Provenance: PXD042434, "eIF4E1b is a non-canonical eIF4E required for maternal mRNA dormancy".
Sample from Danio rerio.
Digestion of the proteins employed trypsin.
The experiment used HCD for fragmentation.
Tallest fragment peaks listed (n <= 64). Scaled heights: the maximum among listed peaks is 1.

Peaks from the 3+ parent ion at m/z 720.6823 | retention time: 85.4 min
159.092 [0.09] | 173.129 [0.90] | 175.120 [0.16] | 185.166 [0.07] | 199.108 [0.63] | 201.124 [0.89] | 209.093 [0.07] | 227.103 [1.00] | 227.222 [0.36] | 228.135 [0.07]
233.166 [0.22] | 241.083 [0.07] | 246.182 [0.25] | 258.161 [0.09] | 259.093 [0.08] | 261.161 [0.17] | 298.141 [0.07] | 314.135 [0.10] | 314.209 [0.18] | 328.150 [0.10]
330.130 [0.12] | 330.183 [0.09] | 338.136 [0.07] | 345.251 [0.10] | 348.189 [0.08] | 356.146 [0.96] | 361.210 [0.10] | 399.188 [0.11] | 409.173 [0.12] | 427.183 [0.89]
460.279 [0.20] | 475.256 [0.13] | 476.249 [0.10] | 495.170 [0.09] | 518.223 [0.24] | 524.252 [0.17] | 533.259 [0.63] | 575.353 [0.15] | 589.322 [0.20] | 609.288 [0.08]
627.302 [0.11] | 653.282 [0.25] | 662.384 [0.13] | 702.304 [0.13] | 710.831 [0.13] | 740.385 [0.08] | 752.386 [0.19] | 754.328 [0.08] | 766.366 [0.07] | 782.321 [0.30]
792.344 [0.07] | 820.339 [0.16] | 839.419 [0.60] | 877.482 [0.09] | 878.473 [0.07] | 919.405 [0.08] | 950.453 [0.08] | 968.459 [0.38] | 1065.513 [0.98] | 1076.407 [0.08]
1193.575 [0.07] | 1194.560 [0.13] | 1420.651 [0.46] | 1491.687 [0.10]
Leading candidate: SLIPEEAPEEPESYEDVVK
ID confidence: secure
Modifications: none | Formula: C95H146N20O37 | Monoisotopic mass: 2159.0158 Da | Intensity explained: 73% | Cleavages seen: 13 of 18 | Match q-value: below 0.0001 | Protein: Aromatic-L-amino-acid decarboxylase (ddc, Q7SZR0) | Protein positions: 40-58 | Order not fixed by the main ion series: S1-L2, P4-E6, P8-E9, V18-K19
Peak annotations:
mz,ion
173.129,y3 2+
199.108,int PE-CO
201.124,b2
209.093,int PE-H2O
227.103,int PE
241.083,int EE-H2O
246.182,y2
259.093,int EE
298.141,int EAP
314.135,int PES
314.209,b3
330.130,int EEA
338.136,int PEE-H2O
345.251,y3
356.146,int PEE
427.183,int PEEA
460.279,y4
524.252,y9-H2O 2+
533.259,y9 2+
589.322,y5
653.282,int PEEAPE
710.831,y12 2+
740.385,b7
752.386,y6
839.419,y7
950.453,y8-H2O
968.459,y8
1065.513,y9
1194.560,y10
1420.651,y12
1491.687,y13